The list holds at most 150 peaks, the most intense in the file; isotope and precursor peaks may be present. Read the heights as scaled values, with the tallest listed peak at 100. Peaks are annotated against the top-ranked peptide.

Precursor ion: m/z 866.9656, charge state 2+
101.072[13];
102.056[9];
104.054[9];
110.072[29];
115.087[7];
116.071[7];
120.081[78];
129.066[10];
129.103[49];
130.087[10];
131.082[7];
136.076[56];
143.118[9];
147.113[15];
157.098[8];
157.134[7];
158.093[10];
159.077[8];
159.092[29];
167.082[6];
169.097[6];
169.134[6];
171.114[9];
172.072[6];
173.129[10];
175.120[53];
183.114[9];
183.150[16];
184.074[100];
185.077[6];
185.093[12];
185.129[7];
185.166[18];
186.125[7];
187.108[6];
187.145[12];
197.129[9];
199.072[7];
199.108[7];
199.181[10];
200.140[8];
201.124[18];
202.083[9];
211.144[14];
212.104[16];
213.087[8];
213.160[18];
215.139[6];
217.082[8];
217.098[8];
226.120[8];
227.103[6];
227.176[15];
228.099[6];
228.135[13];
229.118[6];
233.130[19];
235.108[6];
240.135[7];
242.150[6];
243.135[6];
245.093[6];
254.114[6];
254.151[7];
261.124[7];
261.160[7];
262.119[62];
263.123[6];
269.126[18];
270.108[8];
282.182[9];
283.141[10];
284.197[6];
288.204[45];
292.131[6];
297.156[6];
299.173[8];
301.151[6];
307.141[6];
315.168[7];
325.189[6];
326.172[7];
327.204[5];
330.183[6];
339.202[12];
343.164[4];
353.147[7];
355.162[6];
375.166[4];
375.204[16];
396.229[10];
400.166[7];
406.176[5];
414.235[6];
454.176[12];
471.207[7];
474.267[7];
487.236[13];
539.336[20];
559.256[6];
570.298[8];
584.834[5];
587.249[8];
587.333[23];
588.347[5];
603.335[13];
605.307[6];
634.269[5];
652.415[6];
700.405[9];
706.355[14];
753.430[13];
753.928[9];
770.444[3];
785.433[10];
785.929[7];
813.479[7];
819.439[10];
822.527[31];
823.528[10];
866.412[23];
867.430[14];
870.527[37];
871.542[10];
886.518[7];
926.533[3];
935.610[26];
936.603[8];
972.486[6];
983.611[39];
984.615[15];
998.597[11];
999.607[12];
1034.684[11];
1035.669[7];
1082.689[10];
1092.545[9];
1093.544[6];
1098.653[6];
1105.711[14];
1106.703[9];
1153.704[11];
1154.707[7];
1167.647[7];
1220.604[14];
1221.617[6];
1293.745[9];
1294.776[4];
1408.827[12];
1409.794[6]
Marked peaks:
y1 175.12
y2 288.20
y5 605.31
y6 706.36
y7 819.44
y9 1092.55
y10 1220.60
b2 213.16
b3 327.20
b4 414.24
y1-NH3 158.09
b4-H2O 396.23
a2 185.17
imm Q 101.07
imm M 104.05
imm W 159.09
y9+i 1093.54
y10+i 1221.62
Proposed sequence: VINSVQSWLTAMDIR
Estimated confidence: 0.80
Alternative assignments: nothing close
Probable co-eluting peptide: YPNGM[Oxidation]AVLGLLPLAMR (2+, m/z 866.47): b2 261.12, b3 375.17, y5 587.33, y8 870.53, y9 983.61

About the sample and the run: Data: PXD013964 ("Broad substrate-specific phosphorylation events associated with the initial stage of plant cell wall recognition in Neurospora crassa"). The specimen is from Neurospora crassa. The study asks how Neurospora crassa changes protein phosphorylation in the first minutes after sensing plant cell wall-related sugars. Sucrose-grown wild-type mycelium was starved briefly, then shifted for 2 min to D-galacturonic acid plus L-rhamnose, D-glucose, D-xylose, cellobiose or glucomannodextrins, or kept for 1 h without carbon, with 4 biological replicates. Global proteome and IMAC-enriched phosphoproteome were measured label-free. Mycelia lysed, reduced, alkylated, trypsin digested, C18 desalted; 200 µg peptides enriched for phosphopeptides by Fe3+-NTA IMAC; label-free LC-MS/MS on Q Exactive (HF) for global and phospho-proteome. Conditions of this sample: strain: FGSC 2489; genotype: wild type; medium: Vogel's salts, pre-grown on 2% sucrose; treatment: D-xylose; dose: 2 mM; time: 2 minute. The protease here was trypsin.